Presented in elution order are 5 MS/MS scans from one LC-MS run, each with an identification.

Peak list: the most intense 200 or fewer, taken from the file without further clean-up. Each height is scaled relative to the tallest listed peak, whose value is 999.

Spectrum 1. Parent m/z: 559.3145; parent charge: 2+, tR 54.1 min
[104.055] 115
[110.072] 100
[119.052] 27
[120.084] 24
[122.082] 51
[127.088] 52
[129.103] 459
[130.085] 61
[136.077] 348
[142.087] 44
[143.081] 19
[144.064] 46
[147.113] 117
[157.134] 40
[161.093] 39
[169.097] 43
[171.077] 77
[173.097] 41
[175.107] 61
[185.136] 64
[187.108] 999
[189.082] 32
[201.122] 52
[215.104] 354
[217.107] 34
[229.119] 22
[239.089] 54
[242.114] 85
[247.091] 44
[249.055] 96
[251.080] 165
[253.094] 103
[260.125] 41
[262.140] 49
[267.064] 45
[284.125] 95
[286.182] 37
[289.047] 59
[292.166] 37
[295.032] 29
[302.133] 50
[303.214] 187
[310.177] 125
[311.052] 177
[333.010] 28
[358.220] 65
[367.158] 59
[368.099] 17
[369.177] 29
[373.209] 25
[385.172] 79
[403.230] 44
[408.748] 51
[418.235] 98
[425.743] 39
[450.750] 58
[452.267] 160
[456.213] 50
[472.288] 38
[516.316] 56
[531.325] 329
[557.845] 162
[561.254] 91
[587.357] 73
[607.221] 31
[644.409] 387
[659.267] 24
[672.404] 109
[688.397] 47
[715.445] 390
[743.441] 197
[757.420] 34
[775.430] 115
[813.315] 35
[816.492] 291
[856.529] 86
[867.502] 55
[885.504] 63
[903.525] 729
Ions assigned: 129.103: y1-H2O, 130.085: y1-NH3, 147.113: y1, 187.108: a2, 201.122: internal LD-CO, 215.104: b2, 229.119: internal LD, 242.114: internal STA-H2O, 260.125: internal STA, 284.125: b3-H2O, 286.182: y2-NH3, 302.133: b3, 303.214: y2, 373.209: internal STAI, 385.172: b4-H2O, 408.748: y7(2+), 418.235: y3, 452.267: y8(2+), 456.213: b5-H2O, 531.325: y4, 644.409: y5, 715.445: y6, 816.492: y7, 885.504: y8-H2O, 903.525: y8
Candidate: DVSTAILDRK
Match confidence: 99%

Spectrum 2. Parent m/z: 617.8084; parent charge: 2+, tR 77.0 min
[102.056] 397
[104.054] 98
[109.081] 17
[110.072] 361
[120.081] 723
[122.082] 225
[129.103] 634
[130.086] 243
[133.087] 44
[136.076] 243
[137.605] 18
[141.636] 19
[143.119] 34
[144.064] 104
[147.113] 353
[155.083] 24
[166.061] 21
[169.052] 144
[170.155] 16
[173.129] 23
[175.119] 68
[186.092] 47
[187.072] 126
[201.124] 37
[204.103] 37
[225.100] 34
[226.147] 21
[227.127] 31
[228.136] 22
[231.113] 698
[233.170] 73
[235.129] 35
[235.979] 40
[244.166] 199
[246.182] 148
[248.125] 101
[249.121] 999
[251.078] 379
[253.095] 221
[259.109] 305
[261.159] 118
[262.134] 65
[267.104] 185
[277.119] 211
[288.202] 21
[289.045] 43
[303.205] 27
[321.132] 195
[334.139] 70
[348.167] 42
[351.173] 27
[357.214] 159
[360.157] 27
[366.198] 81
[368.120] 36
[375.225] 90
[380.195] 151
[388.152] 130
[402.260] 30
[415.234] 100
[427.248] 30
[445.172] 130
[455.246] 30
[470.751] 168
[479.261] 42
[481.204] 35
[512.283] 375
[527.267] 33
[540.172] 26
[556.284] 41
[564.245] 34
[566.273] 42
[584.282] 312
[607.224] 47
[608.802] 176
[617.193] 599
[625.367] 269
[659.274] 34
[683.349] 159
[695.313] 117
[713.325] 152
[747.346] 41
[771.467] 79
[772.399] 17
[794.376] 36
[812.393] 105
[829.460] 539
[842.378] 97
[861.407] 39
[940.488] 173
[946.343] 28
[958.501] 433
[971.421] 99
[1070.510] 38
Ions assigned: 102.056: a1, 110.072: immonium H, 120.081: immonium F, 129.103: y1-H2O, 130.086: y1-NH3, 147.113: y1, 187.072: internal EG, 246.182: y2, 249.121: a2, 259.109: b2-H2O, 261.159: internal FL, 277.119: b2, 334.139: internal FEG, 357.214: y3-H2O, 375.225: y3, 380.195: internal LHE, 388.152: b3-H2O, 415.234: y7(2+), 445.172: b4-H2O, 470.751: y8-H2O(2+), 479.261: internal LHEV, 512.283: y4, 527.267: internal FLHE, 608.802: p-H2O(2+), 625.367: y5, 829.460: y7, 842.378: b7-H2O, 940.488: y8-H2O, 958.501: y8, 971.421: b8-H2O
Candidate: EFEGFLHEVK
Match confidence: 99%

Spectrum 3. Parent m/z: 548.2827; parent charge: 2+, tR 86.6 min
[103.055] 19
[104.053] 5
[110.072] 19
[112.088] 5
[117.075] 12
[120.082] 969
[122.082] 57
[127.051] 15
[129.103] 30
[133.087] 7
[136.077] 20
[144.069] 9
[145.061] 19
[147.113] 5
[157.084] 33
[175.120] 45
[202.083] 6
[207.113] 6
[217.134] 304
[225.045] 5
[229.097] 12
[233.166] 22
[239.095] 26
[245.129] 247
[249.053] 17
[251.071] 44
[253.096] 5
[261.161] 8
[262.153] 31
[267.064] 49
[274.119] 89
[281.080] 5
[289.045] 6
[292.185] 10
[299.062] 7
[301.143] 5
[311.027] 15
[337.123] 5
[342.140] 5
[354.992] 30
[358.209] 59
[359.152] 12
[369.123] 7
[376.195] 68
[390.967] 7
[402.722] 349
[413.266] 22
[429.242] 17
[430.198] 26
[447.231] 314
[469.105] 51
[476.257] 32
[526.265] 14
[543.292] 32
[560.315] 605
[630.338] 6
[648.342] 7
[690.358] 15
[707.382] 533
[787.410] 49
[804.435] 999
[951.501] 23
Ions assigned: 112.088: immonium R-NH3, 120.082: immonium F, 127.051: b2-H2O, 145.061: b2, 175.120: y1, 202.083: internal NS, 233.166: internal FL-CO, 245.129: y2-NH3, 261.161: internal FL, 262.153: y2, 274.119: b3-H2O, 376.195: y3, 402.722: y7(2+), 447.231: y4, 476.257: y8(2+), 543.292: y5-NH3, 560.315: y5, 690.358: y6-NH3, 707.382: y6, 787.410: y7-NH3, 804.435: y7, 951.501: y8
Candidate: GSFPFLANSR
Match confidence: 99%

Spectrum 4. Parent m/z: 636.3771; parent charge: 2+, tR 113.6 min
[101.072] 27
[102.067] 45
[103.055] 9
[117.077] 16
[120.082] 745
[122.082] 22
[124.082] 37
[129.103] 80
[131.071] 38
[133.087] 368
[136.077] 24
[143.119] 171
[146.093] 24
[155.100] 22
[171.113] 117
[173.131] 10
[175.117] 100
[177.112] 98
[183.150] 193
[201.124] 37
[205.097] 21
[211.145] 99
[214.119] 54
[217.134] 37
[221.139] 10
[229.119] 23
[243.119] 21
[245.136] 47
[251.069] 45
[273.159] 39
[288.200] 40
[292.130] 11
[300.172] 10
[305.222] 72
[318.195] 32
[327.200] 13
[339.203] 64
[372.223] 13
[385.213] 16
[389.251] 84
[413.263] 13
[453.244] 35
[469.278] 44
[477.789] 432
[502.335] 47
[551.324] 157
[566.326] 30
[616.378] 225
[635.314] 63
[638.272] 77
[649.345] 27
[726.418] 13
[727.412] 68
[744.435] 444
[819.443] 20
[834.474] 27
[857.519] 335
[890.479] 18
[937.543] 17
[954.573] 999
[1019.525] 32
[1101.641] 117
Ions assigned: 101.072: immonium Q, 120.082: immonium F, 143.119: a2, 171.113: b2, 175.117: y1, 183.150: internal PL-CO, 211.145: internal PL, 288.200: y2, 300.172: b3-H2O, 339.203: internal PLQ, 372.223: y3-NH3, 389.251: y3, 453.244: internal PLQN, 469.278: y8-NH3(2+), 477.789: y8(2+), 502.335: y4, 551.324: y9(2+), 566.326: internal PLQNI, 616.378: y5, 727.412: y6-NH3, 744.435: y6, 857.519: y7, 937.543: y8-NH3, 954.573: y8, 1101.641: y9
Candidate: GIFPLQNITLR
Match confidence: 99%

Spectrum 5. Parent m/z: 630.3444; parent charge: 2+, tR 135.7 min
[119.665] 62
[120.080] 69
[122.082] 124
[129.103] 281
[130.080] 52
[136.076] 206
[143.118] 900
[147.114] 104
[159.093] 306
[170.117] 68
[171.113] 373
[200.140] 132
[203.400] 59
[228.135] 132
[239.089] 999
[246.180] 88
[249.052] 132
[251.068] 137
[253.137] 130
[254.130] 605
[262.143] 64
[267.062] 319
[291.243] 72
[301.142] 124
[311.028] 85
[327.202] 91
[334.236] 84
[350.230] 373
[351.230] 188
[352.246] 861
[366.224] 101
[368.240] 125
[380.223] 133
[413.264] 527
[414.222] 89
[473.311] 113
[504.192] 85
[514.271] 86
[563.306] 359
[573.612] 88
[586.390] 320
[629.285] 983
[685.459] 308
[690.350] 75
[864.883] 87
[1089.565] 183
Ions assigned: 129.103: y1-H2O, 143.118: a2, 147.114: y1, 159.093: immonium W, 171.113: b2, 246.180: y2, 327.202: internal VIN, 473.311: y4, 504.192: internal CDWV, 586.390: y5, 685.459: y6, 1089.565: y9
Candidate: GLCDWVINIVK
Match confidence: 99%

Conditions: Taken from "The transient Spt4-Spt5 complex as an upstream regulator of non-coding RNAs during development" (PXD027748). Origin (species): Paramecium tetraurelia. The study examines the role of the Spt4-Spt5 elongation complex in germline non-coding transcription during meiosis in Paramecium tetraurelia. Cells expressing 3xFLAG-tagged Spt4mB or Spt5m, and control cells, were harvested at the start of the sexual cycle, and anti-FLAG pull-downs were analysed by mass spectrometry to identify interacting proteins. Digestion of the proteins employed trypsin. Measurements were performed with Q Exactive as the instrument.